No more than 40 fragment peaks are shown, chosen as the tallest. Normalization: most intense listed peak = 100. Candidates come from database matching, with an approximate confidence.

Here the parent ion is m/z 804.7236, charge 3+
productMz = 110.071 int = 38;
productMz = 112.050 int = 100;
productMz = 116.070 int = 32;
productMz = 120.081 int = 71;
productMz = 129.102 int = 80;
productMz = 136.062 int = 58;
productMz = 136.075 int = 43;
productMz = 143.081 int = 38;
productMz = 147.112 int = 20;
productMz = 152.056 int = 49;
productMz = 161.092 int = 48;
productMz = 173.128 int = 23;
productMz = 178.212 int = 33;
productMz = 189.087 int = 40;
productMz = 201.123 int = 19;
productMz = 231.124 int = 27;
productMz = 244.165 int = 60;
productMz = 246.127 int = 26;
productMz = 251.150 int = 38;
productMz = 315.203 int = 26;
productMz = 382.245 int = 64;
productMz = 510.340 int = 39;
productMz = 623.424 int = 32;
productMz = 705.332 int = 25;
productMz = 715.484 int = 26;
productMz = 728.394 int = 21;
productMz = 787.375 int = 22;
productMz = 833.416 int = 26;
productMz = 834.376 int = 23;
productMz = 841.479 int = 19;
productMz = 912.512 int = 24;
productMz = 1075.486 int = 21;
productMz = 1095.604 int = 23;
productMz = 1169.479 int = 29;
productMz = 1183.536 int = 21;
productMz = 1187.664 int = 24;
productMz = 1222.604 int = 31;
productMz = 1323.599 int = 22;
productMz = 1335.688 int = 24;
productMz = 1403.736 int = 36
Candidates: none found
Measured neutral mass: 2411.149 Da

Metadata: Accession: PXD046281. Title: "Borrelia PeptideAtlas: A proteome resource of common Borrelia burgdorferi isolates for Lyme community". The material is from Borreliella burgdorferi. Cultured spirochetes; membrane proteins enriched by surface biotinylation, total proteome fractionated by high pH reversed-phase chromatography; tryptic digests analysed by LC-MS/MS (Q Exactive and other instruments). Sample details: run type: fraction series; strain: B31-5A4; extract: total proteome, high pH reversed-phase fractionation; fraction: fraction 1.